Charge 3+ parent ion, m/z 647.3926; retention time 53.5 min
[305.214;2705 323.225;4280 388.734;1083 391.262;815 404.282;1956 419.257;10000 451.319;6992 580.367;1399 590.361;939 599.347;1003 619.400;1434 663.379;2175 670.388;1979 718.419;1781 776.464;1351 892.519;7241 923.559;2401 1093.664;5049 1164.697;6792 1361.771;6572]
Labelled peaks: {"y1 +K[+304.2071]": 451.319, "y5": 923.559, "y7 +AV": 1093.664, "y8 +A": 1164.697, "b1 +[+304.2071]-N": 419.257, "b3 +PF": 663.379, "b4 +L": 776.464, "a1": 391.262, "cleaved tag": 305.214}
Likeliest peptide: [+304.2071]-NPFLAAVTTNRK[+304.2071], near certain, 99%
Molecular formula: C75[13C]14H148N20[15N]4O23
Calculated monoisotopic mass: 1939.1500 Da
Precursor mass error: +3.1 ppm
Matched intensity: 56%
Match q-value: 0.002
Precursor neutral mass: 1939.156 Da

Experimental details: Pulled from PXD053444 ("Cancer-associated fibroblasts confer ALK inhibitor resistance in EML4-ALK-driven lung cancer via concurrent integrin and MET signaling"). The sample analysed here came from Homo sapiens. Experimental condition: run type: fraction series; extract: whole proteome (no phospho-enrichment); tmt channels: vehicle (DMSO) or ALK inhibitor (AL1), monoculture or coculture with fibroblasts, 4 replicates each; fraction: 09. Protease used: trypsin. Analysis was carried out on Q Exactive.